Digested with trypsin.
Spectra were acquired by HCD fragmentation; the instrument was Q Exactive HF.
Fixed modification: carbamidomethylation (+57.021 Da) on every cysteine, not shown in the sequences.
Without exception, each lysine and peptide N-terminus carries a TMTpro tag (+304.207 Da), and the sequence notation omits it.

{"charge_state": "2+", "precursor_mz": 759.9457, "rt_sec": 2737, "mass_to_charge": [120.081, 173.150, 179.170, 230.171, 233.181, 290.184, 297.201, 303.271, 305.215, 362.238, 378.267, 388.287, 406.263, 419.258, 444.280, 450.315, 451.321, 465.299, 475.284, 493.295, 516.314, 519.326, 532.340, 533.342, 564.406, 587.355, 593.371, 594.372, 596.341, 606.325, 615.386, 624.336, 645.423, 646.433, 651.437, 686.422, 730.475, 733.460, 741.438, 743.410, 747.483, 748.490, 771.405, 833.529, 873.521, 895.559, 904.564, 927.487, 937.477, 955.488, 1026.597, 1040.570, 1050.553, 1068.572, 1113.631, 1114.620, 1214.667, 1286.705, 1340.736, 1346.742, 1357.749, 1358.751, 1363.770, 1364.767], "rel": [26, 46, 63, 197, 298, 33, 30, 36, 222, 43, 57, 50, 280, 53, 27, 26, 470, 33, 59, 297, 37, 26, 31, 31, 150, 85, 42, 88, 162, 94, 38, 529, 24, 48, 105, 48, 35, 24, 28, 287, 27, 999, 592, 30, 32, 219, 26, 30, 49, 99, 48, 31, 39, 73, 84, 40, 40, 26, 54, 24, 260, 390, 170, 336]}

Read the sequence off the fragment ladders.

The precursor at m/z 759.9457, charge 2+, has a neutral mass of 1517.877 Da.

Starting from water plus a proton (19.018), the y series reads from the C-terminus:
y1 451.321: +432.303 = K(+304.21)
y2 564.406: +113.085 = L/I
y3 651.437: +87.031 = S
y4 748.490: +97.053 = P
y5 895.559: +147.069 = F
y6 1026.597: +131.038 = M
y7 1113.631: +87.034 = S
Subtract the last y ion from the whole peptide (MH+): 405.25 = T with the terminal +304.21

Series: b; read from: N-terminus; start: a proton (1.007):
b1 406.263: +405.256 = T with the terminal +304.21
b2 493.295: +87.032 = S
b3 624.336: +131.041 = M
b4 771.405: +147.069 = F
b6 955.488: +184.083 = possibly P + S (order not shown)
b7 1068.572: +113.084 = L/I
The gap from the last b ion to the whole peptide (MH+, less water) is 432.30, which corresponds to K(+304.21)

Peptide matched to the spectrum: TSMFPSLK, computed mass 1517.877 Da. Note that the steps do not separate L from I.

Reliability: 0.99
Fragment annotation:
y1 451.321
y2 564.406
y3 651.437
y4 748.490
y5 895.559
y6 1026.597
y7 1113.631
b1 406.263
b2 493.295
b3 624.336
b4 771.405
b6 955.488
b7 1068.572
y4-H2O 730.475
b2-H2O 475.284
b3-H2O 606.325
b6-H2O 937.477
b7-H2O 1050.553
a1 378.267
a2 465.299
a3 596.341
a4 743.410
immonium F 120.081
intact tag 305.215